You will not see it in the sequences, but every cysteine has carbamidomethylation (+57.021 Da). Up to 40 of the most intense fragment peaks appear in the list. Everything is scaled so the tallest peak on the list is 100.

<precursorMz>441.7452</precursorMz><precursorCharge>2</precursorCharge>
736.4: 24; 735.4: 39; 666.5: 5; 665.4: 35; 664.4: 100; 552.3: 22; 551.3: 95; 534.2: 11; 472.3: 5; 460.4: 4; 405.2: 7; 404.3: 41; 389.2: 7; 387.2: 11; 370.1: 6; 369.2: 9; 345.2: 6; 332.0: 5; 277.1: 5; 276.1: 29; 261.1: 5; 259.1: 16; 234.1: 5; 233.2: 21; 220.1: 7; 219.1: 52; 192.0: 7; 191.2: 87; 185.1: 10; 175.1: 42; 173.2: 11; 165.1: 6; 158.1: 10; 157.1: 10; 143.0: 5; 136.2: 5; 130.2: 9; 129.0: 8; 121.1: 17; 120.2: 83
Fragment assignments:
* 157.1 = y1-H2O
* 175.1 = y1
* 191.2 = a2
* 219.1 = b2
* 259.1 = y2-NH3
* 276.1 = y2
* 387.2 = y3-NH3
* 404.3 = y3
* 405.2 = y3+i
* 551.3 = y4
* 552.3 = y4+i
* 664.4 = y5
* 665.4 = y5+i
* 735.4 = y6
* 736.4 = y6+i
Ranking: {"FALFQTR": "99%"}
PTMs: none; Precursor mass error: -0.1 ppm; Matched intensity: 69%; Bonds covered: 6 of 6; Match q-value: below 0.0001; Residues whose order the peaks leave open: none

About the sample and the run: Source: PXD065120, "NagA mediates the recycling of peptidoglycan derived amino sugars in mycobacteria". Organism of origin: Mycolicibacterium smegmatis. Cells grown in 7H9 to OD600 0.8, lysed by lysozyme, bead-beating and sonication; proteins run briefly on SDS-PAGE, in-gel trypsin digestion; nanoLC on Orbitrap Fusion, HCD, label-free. Experimental condition: material: whole cells; medium: Middlebrook 7H9; time: mid-exponential phase (OD600 0.8); genotype: nagA deletion mutant. Protease for the digest: trypsin. Spectrometer: Orbitrap Fusion. Fragment m/z values are accurate only to about 0.5.